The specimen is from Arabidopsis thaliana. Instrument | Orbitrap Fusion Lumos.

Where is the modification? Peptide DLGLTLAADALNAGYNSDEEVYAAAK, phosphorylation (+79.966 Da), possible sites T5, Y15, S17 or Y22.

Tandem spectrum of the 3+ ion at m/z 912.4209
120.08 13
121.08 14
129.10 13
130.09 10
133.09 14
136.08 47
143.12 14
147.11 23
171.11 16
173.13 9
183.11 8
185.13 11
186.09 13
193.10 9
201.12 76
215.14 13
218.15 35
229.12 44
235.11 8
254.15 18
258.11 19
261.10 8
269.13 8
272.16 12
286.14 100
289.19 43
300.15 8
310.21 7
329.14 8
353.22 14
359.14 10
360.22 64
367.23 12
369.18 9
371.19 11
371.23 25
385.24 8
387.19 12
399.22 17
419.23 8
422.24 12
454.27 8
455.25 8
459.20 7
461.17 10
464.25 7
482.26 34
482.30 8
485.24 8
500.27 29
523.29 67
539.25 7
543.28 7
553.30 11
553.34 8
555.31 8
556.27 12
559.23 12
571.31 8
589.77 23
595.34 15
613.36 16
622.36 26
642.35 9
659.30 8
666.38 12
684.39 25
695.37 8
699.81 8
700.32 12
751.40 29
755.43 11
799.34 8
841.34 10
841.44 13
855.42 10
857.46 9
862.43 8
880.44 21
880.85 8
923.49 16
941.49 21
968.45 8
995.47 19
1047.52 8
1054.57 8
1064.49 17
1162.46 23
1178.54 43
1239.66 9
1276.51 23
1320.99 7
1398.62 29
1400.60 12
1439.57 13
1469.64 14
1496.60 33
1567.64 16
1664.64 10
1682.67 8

Result: site S17, DLGLTLAADALNAGYNS[+79.9663]DEEVYAAAK. When tested against y(10) at 1162.46 and y(11) at 1276.51, the placement at S17 holds and the placement at Y15 does not. It is S17, and not Y22, that fits y(5) at 523.29, y(6) at 622.36 and y(7) at 751.40. b(5) at 500.27, b(7) at 684.39 and y(13) at 1496.60 will fit S17 but will not fit T5.

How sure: 99%
Ions assigned: y(1)-H2O at 129.10 | y(1)-NH3 at 130.09 | imm Y at 136.08 | int(LG-CO) at 143.12 | y(1) at 147.11 | int(LG) at 171.11 | int(LA) at 185.13 | int(NA) at 186.09 | a(2) at 201.12 | int(LT) at 215.14 | y(2) at 218.15 | b(2) at 229.12 | int(YA) at 235.11 | int(AAD) at 258.11 | y(3)-NH3 at 272.16 | b(3) at 286.14 | y(3) at 289.19 | int(DAL) at 300.15 | int(AADA) at 329.14 | y(4) at 360.22 | int(LAAD) at 371.19 | a(4) at 371.23 | int(LGLT) at 385.24 | b(4) at 399.22 | b(5)-H2O at 482.26 | b(5) at 500.27 | y(5) at 523.29 | y(11)-H3PO4++ at 589.77 | b(6)-H2O at 595.34 | b(6) at 613.36 | y(6) at 622.36 | b(7)-H2O at 666.38 | b(7) at 684.39 | y(13)-H3PO4++ at 699.81 | y(13)-H3PO4++ 13C at 700.32 | y(7) at 751.40 | b(8) at 755.43 | y(15)++ at 841.34 | y(8)-H2O at 862.43 | y(8) at 880.44 | b(10)-H2O at 923.49 | b(10) at 941.49 | y(9) at 995.47 | b(11) at 1054.57 | y(10)-H3PO4 at 1064.49 | y(10) at 1162.46 | y(11)-H3PO4 at 1178.54 | b(13) at 1239.66 | y(11) at 1276.51 | y(13)-H3PO4 at 1398.62 | y(12) at 1439.57 | y(13) at 1496.60 | y(14) at 1567.64 | y(15)-NH3 at 1664.64